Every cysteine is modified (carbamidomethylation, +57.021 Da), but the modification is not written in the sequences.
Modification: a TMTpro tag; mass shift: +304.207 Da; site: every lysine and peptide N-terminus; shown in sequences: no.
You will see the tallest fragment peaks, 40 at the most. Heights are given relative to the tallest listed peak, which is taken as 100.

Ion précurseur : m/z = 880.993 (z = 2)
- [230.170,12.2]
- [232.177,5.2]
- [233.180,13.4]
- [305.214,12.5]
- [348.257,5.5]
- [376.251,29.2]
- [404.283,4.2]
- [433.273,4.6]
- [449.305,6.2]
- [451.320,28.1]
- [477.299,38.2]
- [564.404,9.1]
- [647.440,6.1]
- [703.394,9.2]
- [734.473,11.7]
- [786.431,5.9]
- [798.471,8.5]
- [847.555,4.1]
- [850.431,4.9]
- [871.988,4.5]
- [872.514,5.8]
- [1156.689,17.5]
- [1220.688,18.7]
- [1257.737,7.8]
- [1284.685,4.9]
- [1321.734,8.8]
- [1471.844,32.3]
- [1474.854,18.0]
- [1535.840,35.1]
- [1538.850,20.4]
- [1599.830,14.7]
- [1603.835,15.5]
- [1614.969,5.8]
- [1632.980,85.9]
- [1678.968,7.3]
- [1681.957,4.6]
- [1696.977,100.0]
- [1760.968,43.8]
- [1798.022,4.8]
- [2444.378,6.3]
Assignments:
mz,ion
305.21,intact tag
348.26,a1
376.25,b1
449.31,a2
451.32,y1
477.30,b2
564.40,y2
647.44,y3-CH4SO
703.39,b4
734.47,y4-CH4SO
786.43,b5-CH4SO
798.47,y4
847.56,y5-CH4SO
850.43,b5
871.99,precursor-H2O++
1220.69,y8-CH4SO
1284.69,y8
1321.73,y9-CH4SO
1760.97,precursor
Peptide call: ATPEM[+15.9949]ISM[+15.9949]LK (secure)
Modifications: oxidation on M5 and oxidation on M8
Calculated mass: 1759.9709 Da
Cleavages seen: 7 of 9
From protein: Glutaryl-CoA dehydrogenase, mitochondrial (GCDH, A0A9F2R063)
Precursor neutral mass: 1759.971 Da
Residues the ladder does not order: P3-E4, S7-M8

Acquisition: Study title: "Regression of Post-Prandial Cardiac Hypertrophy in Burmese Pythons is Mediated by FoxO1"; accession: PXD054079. The sample analysed here came from Python bivittatus. The study asks how post-prandial cardiac hypertrophy in Burmese pythons regresses during fasting after a meal. Python ventricular tissue from several feeding timepoints (2 pythons per timepoint, 2 preparations per ventricle) was profiled by TMT-based proteomics alongside transcriptomics, and FoxO1 function was tested in cultured cardiomyocytes treated with post-fed python plasma. Sample details: material: heart ventricle tissue; mixed: pooled feeding timepoints (TMT multiplex). Peptides were generated by digestion with trypsin. Spectra from Q Exactive HF-X. Fragment peaks have been charge-reduced to 1+ wherever their charge could be determined.